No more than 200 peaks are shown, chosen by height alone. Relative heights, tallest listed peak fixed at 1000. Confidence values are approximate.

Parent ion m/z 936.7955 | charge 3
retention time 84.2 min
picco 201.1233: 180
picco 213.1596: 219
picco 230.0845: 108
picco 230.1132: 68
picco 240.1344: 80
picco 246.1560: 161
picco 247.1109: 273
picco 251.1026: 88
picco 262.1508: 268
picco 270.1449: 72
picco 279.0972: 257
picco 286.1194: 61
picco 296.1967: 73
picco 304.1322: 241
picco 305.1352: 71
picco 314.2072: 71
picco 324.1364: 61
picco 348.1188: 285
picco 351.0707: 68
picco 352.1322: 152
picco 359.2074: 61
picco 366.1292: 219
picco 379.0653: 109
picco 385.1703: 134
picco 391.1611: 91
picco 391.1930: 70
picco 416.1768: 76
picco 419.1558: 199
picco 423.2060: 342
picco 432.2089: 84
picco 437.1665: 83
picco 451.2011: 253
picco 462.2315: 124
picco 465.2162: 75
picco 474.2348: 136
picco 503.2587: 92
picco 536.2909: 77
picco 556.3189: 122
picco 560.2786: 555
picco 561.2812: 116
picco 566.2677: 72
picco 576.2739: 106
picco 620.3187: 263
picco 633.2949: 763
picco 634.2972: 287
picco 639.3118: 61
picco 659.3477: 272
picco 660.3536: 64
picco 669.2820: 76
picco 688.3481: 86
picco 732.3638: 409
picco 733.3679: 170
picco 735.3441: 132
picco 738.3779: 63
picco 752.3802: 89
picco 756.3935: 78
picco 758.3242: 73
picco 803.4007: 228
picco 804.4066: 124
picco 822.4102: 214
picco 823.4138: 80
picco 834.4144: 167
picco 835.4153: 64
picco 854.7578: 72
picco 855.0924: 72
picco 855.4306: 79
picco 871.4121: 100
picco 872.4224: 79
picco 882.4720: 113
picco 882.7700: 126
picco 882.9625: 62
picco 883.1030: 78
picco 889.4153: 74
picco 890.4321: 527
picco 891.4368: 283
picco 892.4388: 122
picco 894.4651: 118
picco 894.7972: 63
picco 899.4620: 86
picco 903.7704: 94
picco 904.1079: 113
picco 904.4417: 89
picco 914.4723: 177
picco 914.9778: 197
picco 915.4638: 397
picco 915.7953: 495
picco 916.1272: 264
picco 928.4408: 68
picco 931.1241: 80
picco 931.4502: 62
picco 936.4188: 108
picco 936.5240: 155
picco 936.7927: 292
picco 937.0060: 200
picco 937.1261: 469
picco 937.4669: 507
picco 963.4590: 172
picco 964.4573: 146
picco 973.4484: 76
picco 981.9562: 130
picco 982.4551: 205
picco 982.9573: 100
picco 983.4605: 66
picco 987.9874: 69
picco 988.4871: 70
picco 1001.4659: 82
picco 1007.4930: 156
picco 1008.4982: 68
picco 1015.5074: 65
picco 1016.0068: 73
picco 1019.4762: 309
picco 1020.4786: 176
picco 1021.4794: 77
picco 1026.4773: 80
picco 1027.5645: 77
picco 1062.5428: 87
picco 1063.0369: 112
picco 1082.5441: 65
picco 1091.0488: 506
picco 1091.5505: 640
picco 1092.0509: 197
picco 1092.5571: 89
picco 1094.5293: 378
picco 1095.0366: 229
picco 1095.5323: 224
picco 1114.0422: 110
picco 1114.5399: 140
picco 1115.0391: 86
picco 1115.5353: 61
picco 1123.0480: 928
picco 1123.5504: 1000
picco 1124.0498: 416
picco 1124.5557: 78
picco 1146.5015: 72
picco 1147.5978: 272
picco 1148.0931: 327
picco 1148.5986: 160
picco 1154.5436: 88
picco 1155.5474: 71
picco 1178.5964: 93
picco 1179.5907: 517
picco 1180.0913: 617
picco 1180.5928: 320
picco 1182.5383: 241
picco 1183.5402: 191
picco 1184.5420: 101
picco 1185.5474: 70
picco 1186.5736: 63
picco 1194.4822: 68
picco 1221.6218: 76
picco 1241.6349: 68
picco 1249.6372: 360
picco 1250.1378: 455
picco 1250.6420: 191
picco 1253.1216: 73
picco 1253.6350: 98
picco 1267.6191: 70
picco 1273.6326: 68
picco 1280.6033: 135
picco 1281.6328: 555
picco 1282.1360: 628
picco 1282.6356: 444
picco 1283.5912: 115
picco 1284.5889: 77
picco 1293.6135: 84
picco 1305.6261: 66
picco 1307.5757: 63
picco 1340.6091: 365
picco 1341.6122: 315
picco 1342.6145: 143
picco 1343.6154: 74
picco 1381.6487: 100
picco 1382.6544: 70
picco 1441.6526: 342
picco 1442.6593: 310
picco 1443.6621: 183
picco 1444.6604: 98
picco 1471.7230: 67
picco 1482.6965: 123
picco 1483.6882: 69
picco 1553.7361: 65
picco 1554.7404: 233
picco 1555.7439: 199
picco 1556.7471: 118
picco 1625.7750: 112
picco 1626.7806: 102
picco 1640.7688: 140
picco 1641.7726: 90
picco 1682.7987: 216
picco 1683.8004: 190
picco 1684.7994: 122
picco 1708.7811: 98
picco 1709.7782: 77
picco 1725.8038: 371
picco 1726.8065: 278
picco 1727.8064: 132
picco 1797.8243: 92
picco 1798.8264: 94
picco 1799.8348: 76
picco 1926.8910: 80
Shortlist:
#1 VM[Oxidation]GFIGGTSDRPAPISDKEVDAIM[Oxidation]NR: fairly confident
Chemical formula: C118H194N34O41S2; Calculated mass: 2807.3582 Da; Mass error: +2.3 ppm; Matched intensity: 48%; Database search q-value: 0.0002; Measured neutral mass: 2807.365 Da; Stretches of unproven order: G7-T8, S9-D10, R11-A13, P14-I15, S16-K18, A22-R26
Interpreted peaks: 1123.55 [y21++ isotope], 1123.05 [y21++], 1091.55 [y21-CH4SO++ isotope], 1282.14 [y24++ isotope], 1180.09 [y22++ isotope], 1281.63 [y24++], 1179.59 [y22++], 937.47 [precursor+++ 2nd isotope], 1091.05 [y21-CH4SO++], 915.80 [precursor-CH4SO+++ isotope], 937.13 [precursor+++ isotope], 1250.14 [y24-CH4SO++ isotope], 1282.64 [y24++ 2nd isotope], 1124.05 [y21++ 2nd isotope], 915.46 [precursor-CH4SO+++], 1094.53 [y20++], 1249.64 [y24-CH4SO++], 423.21 [a4], 1148.09 [y22-CH4SO++ isotope], 1180.59 [y22++ 2nd isotope], 936.79 [precursor+++], 247.11 [b2], 1147.60 [y22-CH4SO++], 916.13 [precursor-CH4SO+++ 2nd isotope], 620.32 [y5], 451.20 [b4], 304.13 [b3], 1095.04 [y20++ isotope], 1095.53 [y20++ 2nd isotope], 1092.05 [y21-CH4SO++ 2nd isotope], 914.98 [y16++ isotope], 1250.64 [y24-CH4SO++ 2nd isotope], 914.47 [y16++], 963.46 [y8], 834.41 [y7], 1148.60 [y22-CH4SO++ 2nd isotope], 352.13 [int(M[Oxidation]GF)], 964.46 [y8 isotope], 1114.54 [y21-H2O++ isotope], 735.34 [y6], 556.32 [y5-CH4SO], 882.47 [y16-CH4SO++], 904.11 [y25+++ isotope], 1063.04 [y20-CH4SO++ isotope], 1114.04 [y21-H2O++], 903.77 [y25+++], 752.38 [y13++], 1092.56 [y21-CH4SO++ 3rd isotope], 904.44 [y25+++ 2nd isotope], 1062.54 [y20-CH4SO++], 1115.04 [y21-H2O++ 2nd isotope], 899.46 [y8-CH4SO], 1293.61 [y11], 240.13 [b3-CH4SO], 931.12 [precursor-NH3+++], 855.43 [y24+++ 2nd isotope], 1124.56 [y21++ 3rd isotope], 465.22 [int(M[Oxidation]GFI)], 1016.01 [y18++ isotope], 1253.12 [y23++], 855.09 [y24+++ isotope], 854.76 [y24+++], 305.14 [b3 isotope], 988.49 [b19++ isotope], 987.99 [b19++], 1241.63 [b13-CH4SO], 1305.63 [b13], 1015.51 [y18++], 835.42 [y7 isotope], 931.45 [precursor-NH3+++ isotope], 1115.54 [y21-H2O++ 3rd isotope], 286.12 [b3-H2O]

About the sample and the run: The proteins were cleaved with trypsin. The instrument in this experiment was Q Exactive HF; ions were fragmented by HCD.